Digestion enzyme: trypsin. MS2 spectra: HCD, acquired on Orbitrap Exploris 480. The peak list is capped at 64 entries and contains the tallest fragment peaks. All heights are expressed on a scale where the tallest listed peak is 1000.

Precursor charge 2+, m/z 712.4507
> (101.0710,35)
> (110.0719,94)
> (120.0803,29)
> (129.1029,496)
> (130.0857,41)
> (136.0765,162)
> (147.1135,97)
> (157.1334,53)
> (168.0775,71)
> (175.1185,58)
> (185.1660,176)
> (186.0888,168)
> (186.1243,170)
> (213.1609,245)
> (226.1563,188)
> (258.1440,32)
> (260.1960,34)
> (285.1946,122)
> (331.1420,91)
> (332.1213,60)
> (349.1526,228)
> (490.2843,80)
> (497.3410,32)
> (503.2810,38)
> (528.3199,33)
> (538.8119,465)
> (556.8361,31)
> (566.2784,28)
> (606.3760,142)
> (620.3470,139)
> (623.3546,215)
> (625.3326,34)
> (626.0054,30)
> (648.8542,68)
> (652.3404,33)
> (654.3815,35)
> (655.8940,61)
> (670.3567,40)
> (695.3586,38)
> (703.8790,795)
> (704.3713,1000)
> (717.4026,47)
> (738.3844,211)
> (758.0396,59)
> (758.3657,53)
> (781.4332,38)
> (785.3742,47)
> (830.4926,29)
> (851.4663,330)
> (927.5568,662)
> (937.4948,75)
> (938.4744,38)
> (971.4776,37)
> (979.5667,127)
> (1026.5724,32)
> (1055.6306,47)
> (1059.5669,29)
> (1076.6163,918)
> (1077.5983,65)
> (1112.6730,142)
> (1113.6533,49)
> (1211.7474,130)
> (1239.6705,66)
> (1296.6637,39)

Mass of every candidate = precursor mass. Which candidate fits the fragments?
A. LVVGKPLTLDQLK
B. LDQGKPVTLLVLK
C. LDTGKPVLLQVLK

A = LVVGKPLTLDQLK. Matched b and y ion counts: 15 for A, 3 for B and 3 for C.

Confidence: near certain
Assignments: 927.5568 is y8; 129.1029 is y1-H2O; 213.1609 is b2; 185.1660 is a2; 606.3760 is y11++; 1112.6730 is y10; 1211.7474 is y11; 147.1135 is y1; 655.8940 is y12++; 1055.6306 is y9; 717.4026 is y6; 130.0857 is y1-NH3; 503.2810 is y4; 101.0710 is imm. Q; 260.1960 is y2; 528.3199 is y9++; 497.3410 is b5; 556.8361 is y10++; 830.4926 is y7